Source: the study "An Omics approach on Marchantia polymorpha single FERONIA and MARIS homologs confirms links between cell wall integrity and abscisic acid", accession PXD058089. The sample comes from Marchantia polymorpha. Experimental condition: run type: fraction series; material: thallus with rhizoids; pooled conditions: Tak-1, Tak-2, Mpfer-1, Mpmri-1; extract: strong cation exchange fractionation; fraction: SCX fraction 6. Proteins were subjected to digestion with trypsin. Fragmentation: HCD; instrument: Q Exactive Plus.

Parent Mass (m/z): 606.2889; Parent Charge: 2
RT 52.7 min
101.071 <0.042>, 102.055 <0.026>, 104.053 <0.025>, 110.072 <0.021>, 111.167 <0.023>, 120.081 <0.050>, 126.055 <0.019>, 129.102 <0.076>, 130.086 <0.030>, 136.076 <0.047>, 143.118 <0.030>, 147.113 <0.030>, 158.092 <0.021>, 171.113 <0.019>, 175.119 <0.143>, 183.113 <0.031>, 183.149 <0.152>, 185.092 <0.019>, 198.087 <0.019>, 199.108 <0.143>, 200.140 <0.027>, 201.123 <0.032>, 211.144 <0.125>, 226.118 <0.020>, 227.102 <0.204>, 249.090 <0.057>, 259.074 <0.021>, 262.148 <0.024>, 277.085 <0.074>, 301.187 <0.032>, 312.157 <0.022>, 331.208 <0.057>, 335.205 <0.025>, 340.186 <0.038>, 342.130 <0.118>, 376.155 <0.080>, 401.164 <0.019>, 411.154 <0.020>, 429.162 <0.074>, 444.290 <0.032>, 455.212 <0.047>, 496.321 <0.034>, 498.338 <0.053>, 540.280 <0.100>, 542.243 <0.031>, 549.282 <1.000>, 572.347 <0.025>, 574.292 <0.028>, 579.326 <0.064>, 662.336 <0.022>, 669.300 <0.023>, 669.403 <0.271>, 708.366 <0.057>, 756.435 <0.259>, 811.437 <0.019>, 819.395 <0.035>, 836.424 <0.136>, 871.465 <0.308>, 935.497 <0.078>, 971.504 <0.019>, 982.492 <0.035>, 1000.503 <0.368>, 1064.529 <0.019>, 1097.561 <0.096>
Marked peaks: y1 +R = 175.12, y2 +S = 262.15, y5 +GFL = 579.33, y6 +E = 708.37, y7 +Q = 836.42, y8 +V = 935.50, y9 +E = 1064.53, b2 +M(ox)E = 277.09, b3 +V = 376.16, y1-NH3 = 158.09, y7-NH3 = 819.40, b2-H2O = 259.07, b3-CH4SO = 312.16, a2 = 249.09, precursor-CH4SO(2+) = 574.29, imm Q = 101.07, imm E = 102.06, imm M = 104.05, imm F = 120.08
Rank 1: M(ox)EVQEGFLSR
Conf.: confident
Could also be: n/a
PTMs: oxidation on M1 | Formula: C51H82N14O18S | Monoisotopic mass: 1210.5652 Da | Share of listed intensity explained: 19% | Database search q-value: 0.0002 | Protein match: Photosystem I assembly protein Ycf4 (ycf4, P12205) | Species: Marchantia polymorpha
Looks chimeric with: LPEDSPQLGVR/2 at m/z 605.82, with b2 = 211.14, y3 = 331.21, b3 = 340.19, y4 = 444.29, b4 = 455.21, b5 = 542.24, y5 = 572.35, y6 = 669.40, y7 = 756.44, y8 = 871.47, y9 = 1000.50, y10 = 1097.56